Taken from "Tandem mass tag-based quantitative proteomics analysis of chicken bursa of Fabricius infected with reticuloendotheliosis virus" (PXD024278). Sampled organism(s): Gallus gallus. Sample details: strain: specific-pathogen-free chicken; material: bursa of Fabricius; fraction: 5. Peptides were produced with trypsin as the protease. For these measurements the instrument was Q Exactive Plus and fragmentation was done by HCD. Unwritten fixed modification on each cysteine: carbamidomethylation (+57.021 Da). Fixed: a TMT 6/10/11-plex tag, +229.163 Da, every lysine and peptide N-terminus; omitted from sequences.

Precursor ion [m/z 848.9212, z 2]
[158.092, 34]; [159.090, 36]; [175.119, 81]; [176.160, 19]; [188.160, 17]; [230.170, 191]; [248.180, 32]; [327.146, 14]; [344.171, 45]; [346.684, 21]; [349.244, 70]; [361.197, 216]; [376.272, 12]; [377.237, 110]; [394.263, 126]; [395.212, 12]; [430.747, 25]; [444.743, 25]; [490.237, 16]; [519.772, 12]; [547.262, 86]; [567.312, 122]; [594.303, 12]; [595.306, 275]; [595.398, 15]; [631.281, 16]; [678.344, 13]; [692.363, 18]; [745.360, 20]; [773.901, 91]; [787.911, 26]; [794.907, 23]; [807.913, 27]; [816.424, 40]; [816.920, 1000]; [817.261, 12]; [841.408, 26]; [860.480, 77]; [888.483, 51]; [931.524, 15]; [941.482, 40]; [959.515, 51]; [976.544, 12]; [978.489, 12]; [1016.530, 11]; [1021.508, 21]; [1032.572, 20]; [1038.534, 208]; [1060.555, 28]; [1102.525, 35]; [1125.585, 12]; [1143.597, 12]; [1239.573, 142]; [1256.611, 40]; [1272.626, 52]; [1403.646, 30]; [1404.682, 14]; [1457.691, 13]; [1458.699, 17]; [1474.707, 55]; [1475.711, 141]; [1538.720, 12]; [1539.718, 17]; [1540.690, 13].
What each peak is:
mz,ion
158.09,y1-17
159.09,imm. W
175.12,y1
230.17,cleaved tag
344.17,y2-17
349.24,a1
361.20,y2
377.24,b1
490.24,y3
567.31,a2
595.31,b2
692.36,b3
745.36,y6-64
816.92,precursor-64^2
860.48,a5
888.48,b5
931.52,a6
941.48,y8-64
959.52,b6
1032.57,a7
1038.53,y9-64
1060.56,b7
1102.53,y9
1143.60,b8-64
Sequence: FW[+31.9898]PPVATM[+15.9949]EWR
Reliability: highly likely, 90%
Modified residues: dioxidation on W2 and oxidation on M8 | Elemental formula: C77[13C]4H114N17[15N]O20S | Cleavages seen: 9 of 10 | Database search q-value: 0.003 | Observed mass: 1695.828 Da